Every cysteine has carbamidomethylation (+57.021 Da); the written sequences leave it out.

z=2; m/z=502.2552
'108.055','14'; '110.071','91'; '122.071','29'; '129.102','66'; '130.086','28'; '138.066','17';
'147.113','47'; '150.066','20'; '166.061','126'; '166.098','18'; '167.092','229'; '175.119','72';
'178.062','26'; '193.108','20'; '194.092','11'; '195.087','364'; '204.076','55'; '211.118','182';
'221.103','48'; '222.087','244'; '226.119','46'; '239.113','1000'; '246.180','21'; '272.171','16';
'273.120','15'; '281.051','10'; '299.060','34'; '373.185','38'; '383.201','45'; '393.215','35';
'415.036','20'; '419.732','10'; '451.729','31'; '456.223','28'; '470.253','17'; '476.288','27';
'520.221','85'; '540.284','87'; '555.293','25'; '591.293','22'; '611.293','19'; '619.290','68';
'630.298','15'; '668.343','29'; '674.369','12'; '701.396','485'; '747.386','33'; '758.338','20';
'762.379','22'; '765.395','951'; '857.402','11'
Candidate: THPQFM[Oxidation]VK (0.99)
Mods: oxidation on M6
Elemental formula: C45H70N12O12S
Monoisotopic mass: 1002.4957 Da
Explained intensity: 70%
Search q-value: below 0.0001
Neutral mass: 1002.496 Da
Stretches of unproven order: none
Fragment assignments: 147.113 (y1), 246.180 (y2), 393.215 (y3), 540.284 (y4), 668.343 (y5), 765.395 (y6), 383.201 (y6^2), 451.729 (y7^2), 239.113 (b2), 611.293 (b5), 758.338 (b6), 857.402 (b7), 129.102 (y1-18), 130.086 (y1-17), 476.288 (y4-64), 701.396 (y6-64), 419.732 (y7-64^2), 221.103 (b2-18), 211.118 (a2), 470.253 (precursor-64^2), 226.119 (internal PQ), 373.185 (internal PQF), 520.221 (internal PQFM[Oxidation]), 619.290 (internal PQFM[Oxidation]V), 110.071 (Imm-H)

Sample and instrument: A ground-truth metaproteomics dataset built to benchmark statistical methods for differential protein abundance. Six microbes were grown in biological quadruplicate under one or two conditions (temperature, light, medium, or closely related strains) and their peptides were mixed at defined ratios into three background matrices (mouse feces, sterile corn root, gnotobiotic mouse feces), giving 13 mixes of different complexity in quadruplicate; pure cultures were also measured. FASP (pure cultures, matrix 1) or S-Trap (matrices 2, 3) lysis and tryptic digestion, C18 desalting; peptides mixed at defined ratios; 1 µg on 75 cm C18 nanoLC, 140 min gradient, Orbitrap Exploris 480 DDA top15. Protease: trypsin. Precursors were fragmented using HCD; instrument: Orbitrap Exploris 480.